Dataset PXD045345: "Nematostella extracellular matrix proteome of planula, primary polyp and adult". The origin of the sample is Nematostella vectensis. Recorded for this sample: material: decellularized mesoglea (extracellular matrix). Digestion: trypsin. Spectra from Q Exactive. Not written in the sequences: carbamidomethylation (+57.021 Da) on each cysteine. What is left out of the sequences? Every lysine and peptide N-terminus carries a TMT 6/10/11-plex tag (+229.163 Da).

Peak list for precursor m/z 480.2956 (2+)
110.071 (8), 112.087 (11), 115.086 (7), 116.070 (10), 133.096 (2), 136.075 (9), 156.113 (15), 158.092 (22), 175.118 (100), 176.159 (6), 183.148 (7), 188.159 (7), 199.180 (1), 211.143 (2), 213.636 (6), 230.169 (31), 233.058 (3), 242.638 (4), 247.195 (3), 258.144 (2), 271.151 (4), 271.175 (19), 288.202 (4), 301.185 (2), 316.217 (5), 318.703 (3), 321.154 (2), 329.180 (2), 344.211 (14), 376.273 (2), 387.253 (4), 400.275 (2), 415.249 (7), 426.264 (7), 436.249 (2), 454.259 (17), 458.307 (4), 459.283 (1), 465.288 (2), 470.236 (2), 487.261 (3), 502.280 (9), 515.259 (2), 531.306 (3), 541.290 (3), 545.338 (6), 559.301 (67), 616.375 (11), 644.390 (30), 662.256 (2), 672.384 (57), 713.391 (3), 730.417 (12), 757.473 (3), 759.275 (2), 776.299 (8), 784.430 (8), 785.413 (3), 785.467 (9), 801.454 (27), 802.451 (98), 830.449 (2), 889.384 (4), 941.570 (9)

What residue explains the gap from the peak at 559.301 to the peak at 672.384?
The separation is 113.083, consistent with leucine or isoleucine (L/I) at residue mass 113.084.

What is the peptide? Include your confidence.
NASGILR
P(correct): 0.99
Other possibilities: nothing close

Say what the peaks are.
112.087 is immonium R-NH3, 158.092 is y1-NH3, 175.118 is y1, 230.169 is intact tag, 258.144 is internal SGI, 271.175 is y2-NH3, 288.202 is y2, 316.217 is a1, 329.180 is internal ASGI, 344.211 is b1, 387.253 is a2, 415.249 is b2, 458.307 is y4, 502.280 is b3, 531.306 is a4, 541.290 is b4-H2O, 545.338 is y5, 559.301 is b4, 616.375 is y6, 644.390 is a5, 672.384 is b5, 757.473 is a6, 785.467 is b6

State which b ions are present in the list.
b1, b2, b3, b4, b5 and b6.

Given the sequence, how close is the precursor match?
We calculate m/z 480.2954, so the error is +0.4 ppm.